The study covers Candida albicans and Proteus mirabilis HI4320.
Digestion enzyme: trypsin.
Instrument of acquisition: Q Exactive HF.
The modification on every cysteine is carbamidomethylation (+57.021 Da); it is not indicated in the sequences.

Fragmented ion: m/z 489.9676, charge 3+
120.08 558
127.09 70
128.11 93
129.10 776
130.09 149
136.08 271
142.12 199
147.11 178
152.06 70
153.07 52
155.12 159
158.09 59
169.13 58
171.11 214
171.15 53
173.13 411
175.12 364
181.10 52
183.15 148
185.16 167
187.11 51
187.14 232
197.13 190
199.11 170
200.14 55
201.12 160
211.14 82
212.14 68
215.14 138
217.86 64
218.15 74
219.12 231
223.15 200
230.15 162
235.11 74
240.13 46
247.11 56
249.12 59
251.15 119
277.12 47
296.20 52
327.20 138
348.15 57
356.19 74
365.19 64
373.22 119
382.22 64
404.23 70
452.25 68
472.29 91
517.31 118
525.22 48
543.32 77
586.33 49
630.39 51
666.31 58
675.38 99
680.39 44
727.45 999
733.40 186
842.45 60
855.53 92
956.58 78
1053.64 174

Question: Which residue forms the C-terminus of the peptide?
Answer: Arginine, symbol R.

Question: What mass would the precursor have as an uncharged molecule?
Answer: 1466.881 Da. Working: subtract the proton mass 1.00728 from the m/z, then multiply by 3.

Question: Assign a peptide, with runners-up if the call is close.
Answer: ITVTPTKPLITQR (99%)

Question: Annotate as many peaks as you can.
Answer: 158.09 (y1-17), 175.12 (y1), 187.14 (a2), 197.13 (b2-18), 215.14 (b2), 296.20 (b3-18), 327.20 (internal PTK), 404.23 (y3), 517.31 (y4), 630.39 (y5), 727.45 (y6), 855.53 (y7), 956.58 (y8), 1053.64 (y9)

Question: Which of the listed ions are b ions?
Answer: b2.